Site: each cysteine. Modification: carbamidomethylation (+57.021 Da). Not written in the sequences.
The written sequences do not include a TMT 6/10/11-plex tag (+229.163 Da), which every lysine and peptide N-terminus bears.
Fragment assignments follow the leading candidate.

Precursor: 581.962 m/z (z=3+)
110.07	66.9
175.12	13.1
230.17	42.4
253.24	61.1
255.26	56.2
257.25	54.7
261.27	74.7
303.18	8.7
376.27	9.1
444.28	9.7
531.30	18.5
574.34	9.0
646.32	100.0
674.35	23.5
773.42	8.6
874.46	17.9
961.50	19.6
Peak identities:
110.07  immonium H
175.12  y1
230.17  cleaved tag
303.18  y2
531.30  b3
646.32  b4
674.35  y5
773.42  y6
874.46  y7
961.50  y8
Best candidate: SVDDHSTVLEEQR
Estimated probability: 99%
Molecular formula: C69[13C]4H119N20[15N]O28
Theoretical neutral mass: 1742.8638 Da
Matched intensity: 54%
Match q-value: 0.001
Protein match: Cytochrome b561 domain-containing protein (MGAL_10B082362, A0A8B6HJA5)
Position in protein: 292-304
Order not shown by the fragments: S1-D3, L9-E11

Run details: The biological source of the sample is Mytilus galloprovincialis. Sample conditions: run type: fraction series; material: gills; mixed conditions: control, solvent control (acetone) and TDCPP 10 µg/L at 7 and 28 days; extract: high pH reversed-phase peptide fraction; fraction: fraction 3. Proteins were digested with trypsin. Spectrometer: LTQ Orbitrap Elite.